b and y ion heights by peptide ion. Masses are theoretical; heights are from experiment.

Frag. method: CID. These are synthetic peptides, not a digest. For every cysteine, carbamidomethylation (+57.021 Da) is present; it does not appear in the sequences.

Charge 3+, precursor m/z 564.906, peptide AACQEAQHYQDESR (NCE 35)
mz 175.119 intens 16 [y1]
mz 262.151 intens 540 [y2]
mz 303.112 intens 1052 [b3]
mz 391.194 intens 350 [y3]
mz 399.175 intens 141 [y6^2]
mz 431.171 intens 310 [b4]
mz 448.688 intens 176 [b8^2]
mz 467.704 intens 1348 [y7^2]
mz 506.221 intens 942 [y4]
mz 530.219 intens 145 [b9^2]
mz 531.734 intens 719 [y8^2]
mz 560.213 intens 22 [b5]
mz 594.249 intens 453 [b10^2]
mz 631.773 intens 2548 [y10^2]
mz 634.279 intens 484 [y5]
mz 651.762 intens 316 [b11^2]
mz 695.803 intens 5830 [y11^2]
mz 716.283 intens 314 [b12^2]
mz 759.309 intens 276 [b7]
mz 775.818 intens 9999 [y12^2]
mz 797.342 intens 504 [y6]
mz 811.337 intens 402 [y13^2]
mz 896.368 intens 70 [b8]
mz 934.401 intens 234 [y7]
mz 1059.431 intens 14 [b9]
mz 1062.460 intens 13 [y8]
mz 1133.497 intens 17 [y9]
mz 1187.490 intens 7 [b10]
mz 1262.540 intens 8 [y10]

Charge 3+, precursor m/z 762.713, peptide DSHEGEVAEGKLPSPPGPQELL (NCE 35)
mz 235.088 intens 14 [b4^2]
mz 245.186 intens 45 [y2]
mz 328.120 intens 7 [b6^2]
mz 340.125 intens 41 [b3]
mz 374.229 intens 42 [y3]
mz 413.172 intens 118 [b8^2]
mz 469.168 intens 65 [b4]
mz 477.694 intens 102 [b9^2]
mz 502.287 intens 53 [y4]
mz 506.204 intens 39 [b10^2]
mz 526.189 intens 48 [b5]
mz 570.252 intens 1252 [b11^2]
mz 599.340 intens 153 [y5]
mz 626.794 intens 2649 [b12^2]
mz 638.369 intens 156 [y12^2]
mz 655.232 intens 208 [b6]
mz 656.361 intens 199 [y6]
mz 666.880 intens 285 [y13^2]
mz 675.320 intens 740 [b13^2]
mz 718.836 intens 9999 [b14^2]
mz 731.401 intens 419 [y14^2]
mz 753.414 intens 956 [y7]
mz 754.300 intens 591 [b7]
mz 767.363 intens 33 [b15^2]
mz 815.889 intens 231 [b16^2]
mz 816.454 intens 169 [y16^2]
mz 825.337 intens 325 [b8]
mz 844.400 intens 307 [b17^2]
mz 850.467 intens 3784 [y8]
mz 892.926 intens 146 [b18^2]
mz 909.486 intens 63 [y18^2]
mz 937.499 intens 194 [y9]
mz 954.380 intens 640 [b9]
mz 956.955 intens 290 [b19^2]
mz 974.007 intens 62 [y19^2]
mz 1011.401 intens 170 [b10]
mz 1021.477 intens 1280 [b20^2]
mz 1034.552 intens 1116 [y10]
mz 1042.537 intens 91 [y20^2]
mz 1078.019 intens 597 [b21^2]
mz 1139.496 intens 75 [b11]
mz 1147.636 intens 510 [y11]
mz 1252.580 intens 22 [b12]
mz 1275.731 intens 17 [y12]
mz 1332.752 intens 33 [y13]
mz 1349.633 intens 9 [b13]
mz 1436.665 intens 2 [b14]

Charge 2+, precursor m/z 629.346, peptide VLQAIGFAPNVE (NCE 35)
mz 213.160 intens 135 [b2]
mz 247.129 intens 252 [y2]
mz 341.218 intens 577 [b3]
mz 361.172 intens 132 [y3]
mz 412.255 intens 937 [b4]
mz 458.225 intens 4484 [y4]
mz 525.340 intens 6708 [b5]
mz 529.262 intens 9999 [y5]
mz 582.361 intens 660 [b6]
mz 676.330 intens 659 [y6]
mz 729.429 intens 8876 [b7]
mz 733.352 intens 8647 [y7]
mz 800.466 intens 3808 [b8]
mz 846.436 intens 844 [y8]
mz 897.519 intens 164 [b9]
mz 917.473 intens 547 [y9]
mz 1011.562 intens 851 [b10]
mz 1045.531 intens 203 [y10]
mz 1110.631 intens 1747 [b11]
mz 1158.615 intens 25 [y11]

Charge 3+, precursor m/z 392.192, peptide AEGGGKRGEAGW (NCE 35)
mz 201.087 intens 1166 [b2]
mz 205.097 intens 170 [y1]
mz 258.108 intens 35 [b3]
mz 262.119 intens 51 [y2]
mz 315.130 intens 8 [b4]
mz 333.156 intens 9 [y3]
mz 357.188 intens 11 [b8^2]
mz 372.151 intens 8 [b5]
mz 402.212 intens 2 [y7^2]
mz 421.709 intens 27 [b9^2]
mz 430.722 intens 11 [y8^2]
mz 457.228 intens 114 [b10^2]
mz 459.233 intens 163 [y9^2]
mz 485.739 intens 610 [b11^2]
mz 487.744 intens 9999 [y10^2]
mz 500.246 intens 1 [b6]
mz 552.265 intens 962 [y11^2]
mz 656.347 intens 9 [b7]
mz 675.321 intens 2 [y6]
mz 713.369 intens 26 [b8]
mz 842.411 intens 1 [b9]

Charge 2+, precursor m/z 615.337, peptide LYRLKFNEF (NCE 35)
mz 277.155 intens 2617 [b2]
mz 295.129 intens 496 [y2]
mz 399.213 intens 13 [y6^2]
mz 409.172 intens 541 [y3]
mz 411.255 intens 508 [b6^2]
mz 433.256 intens 3857 [b3]
mz 468.277 intens 2568 [b7^2]
mz 477.264 intens 890 [y7^2]
mz 532.798 intens 9999 [b8^2]
mz 546.340 intens 2221 [b4]
mz 556.240 intens 1692 [y4]
mz 558.795 intens 1955 [y8^2]
mz 674.435 intens 9189 [b5]
mz 684.335 intens 1110 [y5]
mz 797.419 intens 1278 [y6]
mz 821.503 intens 3042 [b6]
mz 935.546 intens 2981 [b7]
mz 953.520 intens 1183 [y7]
mz 1064.589 intens 372 [b8]
mz 1116.584 intens 95 [y8]

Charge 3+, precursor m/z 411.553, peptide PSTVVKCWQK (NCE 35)
mz 138.089 intens 10 [y2^2]
mz 147.113 intens 508 [y1]
mz 185.092 intens 856 [b2]
mz 231.129 intens 34 [y3^2]
mz 275.171 intens 188 [y2]
mz 286.140 intens 305 [b3]
mz 311.144 intens 1433 [y4^2]
mz 375.192 intens 1011 [y5^2]
mz 385.208 intens 1869 [b4]
mz 386.705 intens 731 [b7^2]
mz 424.726 intens 1305 [y6^2]
mz 461.251 intens 904 [y3]
mz 474.260 intens 1215 [y7^2]
mz 479.744 intens 342 [b8^2]
mz 484.277 intens 1192 [b5]
mz 524.784 intens 5385 [y8^2]
mz 543.774 intens 616 [b9^2]
mz 568.300 intens 9999 [y9^2]
mz 612.372 intens 361 [b6]
mz 621.281 intens 3103 [y4]
mz 749.376 intens 712 [y5]
mz 772.402 intens 70 [b7]
mz 848.445 intens 501 [y6]
mz 947.513 intens 46 [y7]
mz 958.482 intens 85 [b8]

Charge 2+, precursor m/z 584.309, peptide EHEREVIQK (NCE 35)
mz 244.166 intens 171 [y4^2]
mz 267.109 intens 893 [b2]
mz 275.171 intens 1716 [y2]
mz 386.737 intens 202 [y6^2]
mz 388.255 intens 1476 [y3]
mz 390.685 intens 916 [b6^2]
mz 396.151 intens 1174 [b3]
mz 447.227 intens 1465 [b7^2]
mz 451.259 intens 391 [y7^2]
mz 487.324 intens 1940 [y4]
mz 511.257 intens 5200 [b8^2]
mz 519.788 intens 9999 [y8^2]
mz 552.253 intens 2632 [b4]
mz 616.366 intens 488 [y5]
mz 681.295 intens 1576 [b5]
mz 772.468 intens 1929 [y6]
mz 780.363 intens 4045 [b6]
mz 893.448 intens 9809 [b7]
mz 901.510 intens 2456 [y7]
mz 1021.506 intens 6376 [b8]
mz 1038.569 intens 430 [y8]

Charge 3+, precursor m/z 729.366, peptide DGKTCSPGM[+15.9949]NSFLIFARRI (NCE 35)
mz 258.174 intens 30 [y4^2]
mz 288.203 intens 58 [y2]
mz 301.151 intens 444 [b3]
mz 325.134 intens 27 [b6^2]
mz 331.708 intens 46 [y5^2]
mz 388.250 intens 73 [y6^2]
mz 402.171 intens 707 [b8^2]
mz 402.198 intens 707 [b4]
mz 444.304 intens 99 [y3]
mz 475.689 intens 53 [b9^2]
mz 515.341 intens 71 [y4]
mz 518.327 intens 100 [y8^2]
mz 561.843 intens 91 [y9^2]
mz 562.229 intens 572 [b5]
mz 576.226 intens 188 [b11^2]
mz 618.864 intens 116 [y10^2]
mz 649.261 intens 823 [b6]
mz 706.303 intens 298 [b13^2]
mz 720.893 intens 537 [y12^2]
mz 746.314 intens 50 [b7]
mz 762.845 intens 82 [b14^2]
mz 769.419 intens 4262 [y13^2]
mz 775.494 intens 81 [y6]
mz 812.935 intens 3772 [y14^2]
mz 836.379 intens 402 [b15^2]
mz 871.897 intens 215 [b16^2]
mz 888.578 intens 148 [y7]
mz 892.950 intens 6542 [y15^2]
mz 943.474 intens 9999 [y16^2]
mz 949.948 intens 116 [b17^2]
mz 950.371 intens 116 [b9]
mz 1007.522 intens 52 [y17^2]
mz 1027.999 intens 76 [b18^2]
mz 1035.646 intens 31 [y8]
mz 1036.032 intens 31 [y18^2]
mz 1064.414 intens 35 [b10]
mz 1122.678 intens 19 [y9]
mz 1151.446 intens 32 [b11]
mz 1236.721 intens 5 [y10]
mz 1298.514 intens 10 [b12]
mz 1411.598 intens 10 [b13]

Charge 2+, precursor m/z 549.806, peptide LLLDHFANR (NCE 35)
mz 175.119 intens 250 [y1]
mz 227.175 intens 2285 [b2]
mz 254.137 intens 27 [y4^2]
mz 289.162 intens 457 [y2]
mz 322.667 intens 2486 [y5^2]
mz 340.259 intens 372 [b3]
mz 360.199 intens 1799 [y3]
mz 370.211 intens 29 [b6^2]
mz 380.180 intens 1343 [y6^2]
mz 436.722 intens 9999 [y7^2]
mz 455.286 intens 1091 [b4]
mz 493.264 intens 4357 [y8^2]
mz 507.267 intens 3764 [y4]
mz 592.345 intens 1343 [b5]
mz 644.326 intens 4921 [y5]
mz 739.414 intens 1146 [b6]
mz 759.353 intens 5019 [y6]
mz 810.451 intens 553 [b7]
mz 872.437 intens 5761 [y7]
mz 924.494 intens 415 [b8]
mz 985.521 intens 152 [y8]

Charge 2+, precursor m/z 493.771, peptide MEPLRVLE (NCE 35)
mz 148.060 intens 151 [y1]
mz 261.090 intens 3635 [b2]
mz 261.145 intens 3635 [y2]
mz 315.203 intens 2 [y5^2]
mz 358.143 intens 40 [b3]
mz 360.213 intens 75 [y3]
mz 363.702 intens 9276 [b6^2]
mz 363.729 intens 9276 [y6^2]
mz 420.244 intens 1044 [b7^2]
mz 428.250 intens 80 [y7^2]
mz 471.227 intens 107 [b4]
mz 516.314 intens 210 [y4]
mz 627.328 intens 174 [b5]
mz 629.398 intens 141 [y5]
mz 726.397 intens 9999 [b6]
mz 726.451 intens 9999 [y6]
mz 839.481 intens 798 [b7]
mz 855.493 intens 235 [y7]